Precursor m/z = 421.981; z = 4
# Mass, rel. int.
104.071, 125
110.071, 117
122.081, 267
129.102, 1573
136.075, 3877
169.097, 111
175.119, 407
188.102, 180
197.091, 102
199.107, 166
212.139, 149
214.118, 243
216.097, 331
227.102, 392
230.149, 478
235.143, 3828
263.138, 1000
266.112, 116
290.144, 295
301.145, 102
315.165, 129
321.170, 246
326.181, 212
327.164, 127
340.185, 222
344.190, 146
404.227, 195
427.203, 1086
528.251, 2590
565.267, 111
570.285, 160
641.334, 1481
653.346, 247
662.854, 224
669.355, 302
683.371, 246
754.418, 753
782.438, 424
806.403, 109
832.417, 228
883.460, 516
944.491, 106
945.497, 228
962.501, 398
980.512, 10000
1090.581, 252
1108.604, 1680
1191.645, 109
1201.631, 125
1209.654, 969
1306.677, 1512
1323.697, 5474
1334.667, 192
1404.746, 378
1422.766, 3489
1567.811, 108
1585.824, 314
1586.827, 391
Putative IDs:
  VYVNTKPEILTHDR (confident)
PTMs: none
Chemical formula: C75H121N21O23
Calculated mass: 1683.8944 Da
Matched intensity: 89%
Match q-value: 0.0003
Order taken from the database: none
Identified fragments: 110.071: imm H, 136.075: imm Y, 175.119: y1, 188.102: int(NT-CO), 199.107: int(PE-CO), 212.139: int(TK-H2O), 214.118: int(VN), 216.097: int(NT), 227.102: int(PE), 230.149: int(TK), 235.143: a2, 263.138: b2, 290.144: y2, 315.165: int(VNT), 321.170: y5++, 326.181: int(NTK-H2O), 340.185: int(PEI), 344.190: int(NTK), 427.203: y3, 528.251: y4, 641.334: y5, 653.346: y11-H2O++, 754.418: y6, 883.460: y7, 962.501: y8-H2O, 980.512: y8, 1108.604: y9, 1191.645: y10-H2O, 1209.654: y10, 1306.677: y11-NH3, 1323.697: y11, 1404.746: y12-H2O, 1422.766: y12, 1567.811: y13-H2O, 1585.824: y13, 1586.827: y13 13C

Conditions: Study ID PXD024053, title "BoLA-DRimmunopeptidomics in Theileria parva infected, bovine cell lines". Source organism: Bos taurus. These are peptides measured without any protease digest.